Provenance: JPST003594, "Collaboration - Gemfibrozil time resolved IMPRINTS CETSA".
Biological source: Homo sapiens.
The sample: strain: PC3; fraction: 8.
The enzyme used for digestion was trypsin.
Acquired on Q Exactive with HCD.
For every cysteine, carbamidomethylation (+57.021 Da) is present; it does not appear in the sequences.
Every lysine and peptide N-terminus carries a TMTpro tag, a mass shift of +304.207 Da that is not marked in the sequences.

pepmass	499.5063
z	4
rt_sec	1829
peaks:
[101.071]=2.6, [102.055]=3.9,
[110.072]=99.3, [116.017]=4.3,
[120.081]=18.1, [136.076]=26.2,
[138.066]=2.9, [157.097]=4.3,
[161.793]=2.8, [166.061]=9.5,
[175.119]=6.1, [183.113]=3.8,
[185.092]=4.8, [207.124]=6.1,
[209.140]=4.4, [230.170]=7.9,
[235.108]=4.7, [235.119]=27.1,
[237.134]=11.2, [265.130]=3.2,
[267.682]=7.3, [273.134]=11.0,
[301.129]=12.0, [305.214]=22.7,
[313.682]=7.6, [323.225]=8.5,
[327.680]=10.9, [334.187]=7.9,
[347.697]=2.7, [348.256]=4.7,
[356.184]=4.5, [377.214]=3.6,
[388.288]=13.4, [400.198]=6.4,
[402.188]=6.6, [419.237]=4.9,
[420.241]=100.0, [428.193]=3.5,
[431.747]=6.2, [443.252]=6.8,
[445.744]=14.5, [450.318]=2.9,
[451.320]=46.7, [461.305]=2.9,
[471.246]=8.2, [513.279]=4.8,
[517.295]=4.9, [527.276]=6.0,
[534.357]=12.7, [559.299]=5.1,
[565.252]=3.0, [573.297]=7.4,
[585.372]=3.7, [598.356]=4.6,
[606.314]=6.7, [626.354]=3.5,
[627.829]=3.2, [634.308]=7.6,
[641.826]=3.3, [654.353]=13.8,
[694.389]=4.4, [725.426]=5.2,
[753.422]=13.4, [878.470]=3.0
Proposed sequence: DPHVHYPSCM(+15.99)K (firm)
PTMs: oxidation on M10
Elemental formula: C75[13C]14H137N19[15N]4O24S2
Precursor error: -1.9 ppm
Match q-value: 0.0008
Protein match: Glucocorticoid-induced transcript 1 protein (GLCCI1, Q86VQ1)
Residues: 188-198
Measured neutral mass: 1993.996 Da
Fragment annotation:
451.32,y1+
598.36,y2+
420.24,b1+
517.30,b2+
654.35,b3+
327.68,b3++
753.42,b4+
377.21,b4++
445.74,b5++
527.28,b6++
534.36,y2-CH4SO+
694.39,y3-CH4SO+
878.47,y5-CH4SO+
626.35,a3+
725.43,a4+
157.10,internal PS-CO
185.09,internal PS
207.12,internal PH-CO
209.14,internal HV-CO
235.12,internal PH
237.13,internal HV
273.13,internal HY-CO
301.13,internal HY
334.19,internal PHV
400.20,internal VHY
471.25,internal PHVH
634.31,internal PHVHY
110.07,immonium H
136.08,immonium Y
305.21,intact tag